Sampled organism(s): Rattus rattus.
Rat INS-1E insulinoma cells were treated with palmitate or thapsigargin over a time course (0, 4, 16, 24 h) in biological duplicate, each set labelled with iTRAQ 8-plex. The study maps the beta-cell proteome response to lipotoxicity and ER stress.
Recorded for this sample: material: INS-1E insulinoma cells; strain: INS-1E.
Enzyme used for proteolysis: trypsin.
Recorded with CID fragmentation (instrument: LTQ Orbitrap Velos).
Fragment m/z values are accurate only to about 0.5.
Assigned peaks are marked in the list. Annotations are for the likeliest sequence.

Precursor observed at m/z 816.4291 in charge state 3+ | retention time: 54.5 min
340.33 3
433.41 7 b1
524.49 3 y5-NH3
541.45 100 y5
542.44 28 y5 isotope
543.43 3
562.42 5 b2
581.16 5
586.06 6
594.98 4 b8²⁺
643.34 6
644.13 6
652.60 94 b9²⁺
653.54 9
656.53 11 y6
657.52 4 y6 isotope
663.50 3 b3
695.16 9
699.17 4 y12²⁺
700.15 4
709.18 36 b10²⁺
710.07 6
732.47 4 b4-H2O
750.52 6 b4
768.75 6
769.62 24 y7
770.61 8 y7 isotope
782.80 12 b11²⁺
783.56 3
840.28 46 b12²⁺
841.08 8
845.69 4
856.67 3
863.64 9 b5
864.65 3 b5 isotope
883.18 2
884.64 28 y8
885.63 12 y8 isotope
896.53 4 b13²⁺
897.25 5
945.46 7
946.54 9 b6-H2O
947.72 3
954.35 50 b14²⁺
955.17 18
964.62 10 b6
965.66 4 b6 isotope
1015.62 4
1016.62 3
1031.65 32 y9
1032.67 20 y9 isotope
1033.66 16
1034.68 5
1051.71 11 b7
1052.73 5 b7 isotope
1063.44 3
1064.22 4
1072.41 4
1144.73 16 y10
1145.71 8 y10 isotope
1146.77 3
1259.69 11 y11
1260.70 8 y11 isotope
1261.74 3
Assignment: [iTRAQ8plex]-QETSLTSHDLFDIDPVVAR - confident, 99%
PTMs: an iTRAQ 8-plex tag on the N-terminus
Monoisotopic mass: 2446.2647 Da
Precursor mass error: +0.3 ppm
Cleavages seen: 14 of 18